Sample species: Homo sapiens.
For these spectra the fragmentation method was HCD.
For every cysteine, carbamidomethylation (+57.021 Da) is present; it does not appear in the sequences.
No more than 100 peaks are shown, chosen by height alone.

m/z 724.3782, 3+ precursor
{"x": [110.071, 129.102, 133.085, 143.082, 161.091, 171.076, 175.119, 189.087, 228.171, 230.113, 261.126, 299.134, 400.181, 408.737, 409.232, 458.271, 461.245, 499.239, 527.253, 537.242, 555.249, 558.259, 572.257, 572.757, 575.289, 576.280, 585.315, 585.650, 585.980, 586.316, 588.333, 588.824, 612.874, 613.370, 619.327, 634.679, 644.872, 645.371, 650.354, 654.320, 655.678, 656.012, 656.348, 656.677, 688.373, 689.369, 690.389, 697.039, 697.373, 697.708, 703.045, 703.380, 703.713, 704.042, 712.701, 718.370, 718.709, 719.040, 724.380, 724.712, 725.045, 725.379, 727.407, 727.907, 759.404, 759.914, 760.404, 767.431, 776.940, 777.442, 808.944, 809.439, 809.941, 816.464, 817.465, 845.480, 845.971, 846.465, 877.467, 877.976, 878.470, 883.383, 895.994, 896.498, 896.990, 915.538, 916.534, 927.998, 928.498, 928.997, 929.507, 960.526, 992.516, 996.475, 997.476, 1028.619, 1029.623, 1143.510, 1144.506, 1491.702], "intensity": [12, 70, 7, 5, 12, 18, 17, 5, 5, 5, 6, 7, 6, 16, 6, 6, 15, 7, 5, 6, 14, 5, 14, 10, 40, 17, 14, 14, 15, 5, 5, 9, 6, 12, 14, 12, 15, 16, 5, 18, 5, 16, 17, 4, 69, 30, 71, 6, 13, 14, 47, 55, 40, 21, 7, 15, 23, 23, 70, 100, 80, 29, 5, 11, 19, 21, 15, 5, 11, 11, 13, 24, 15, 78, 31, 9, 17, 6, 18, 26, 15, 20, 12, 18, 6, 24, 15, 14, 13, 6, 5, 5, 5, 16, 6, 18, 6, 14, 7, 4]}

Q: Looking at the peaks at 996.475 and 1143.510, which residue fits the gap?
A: gap=147.035; residue=methionine (M) with oxidation; residue mass=147.035

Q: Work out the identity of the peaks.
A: 175.12 y1 | 461.25 y4 | 575.29 y5 | 688.37 y6 | 816.46 y7 | 408.74 y7++ | 915.54 y8 | 458.27 y8++ | 1028.62 y9 | 588.33 y10++ | 644.87 y11++ | 759.40 y13++ | 808.94 y14++ | 877.47 y15++ | 928.00 y16++ | 189.09 b2 | 555.25 b5 | 654.32 b6 | 883.38 b8 | 996.48 b9 | 1143.51 b10 | 572.26 b10++ | 558.26 y5-NH3 | 612.87 y11-CH4SO++ | 727.41 y13-CH4SO++ | 776.94 y14-CH4SO++ | 895.99 y16-CH4SO++ | 171.08 b2-H2O | 299.13 b3-H2O | 400.18 b4-H2O | 537.24 b5-H2O | 161.09 a2 | 527.25 a5 | 703.05 prec-CH4SO+++ | 718.37 prec-H2O+++ | 718.71 prec-NH3+++ | 724.38 prec+++ | 228.17 int. VK | 230.11 int. TQ | 261.13 int. LM[Oxidation] | 110.07 imm(H) | 572.76 b10++ isotope | 645.37 y11++ isotope | 703.38 prec-CH4SO+++ isotope | 703.71 prec-CH4SO+++ 2nd isotope | 704.04 prec-CH4SO+++ 3rd isotope | 719.04 prec-NH3+++ isotope | 724.71 prec+++ isotope | 725.05 prec+++ 2nd isotope | 725.38 prec+++ 3rd isotope | 777.44 y14-CH4SO++ isotope | 809.44 y14++ isotope | 809.94 y14++ 2nd isotope | 817.47 y7 isotope | 877.98 y15++ isotope | 896.50 y16-CH4SO++ isotope | 916.53 y8 isotope | 928.50 y16++ isotope | 929.00 y16++ 2nd isotope | 929.51 y16++ 3rd isotope | 997.48 b9 isotope | 1029.62 y9 isotope | 1144.51 b10 isotope

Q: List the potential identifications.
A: STQTHVNDLM[Oxidation]LVKLNSQAR
Probability correct: 99%

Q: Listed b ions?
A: b2, b5, b6, b8, b9 and b10.

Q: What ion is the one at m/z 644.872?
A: m/z 644.872 corresponds to y11++, i.e. the last 11 residues (LMLVKLNSQAR), charge 2+.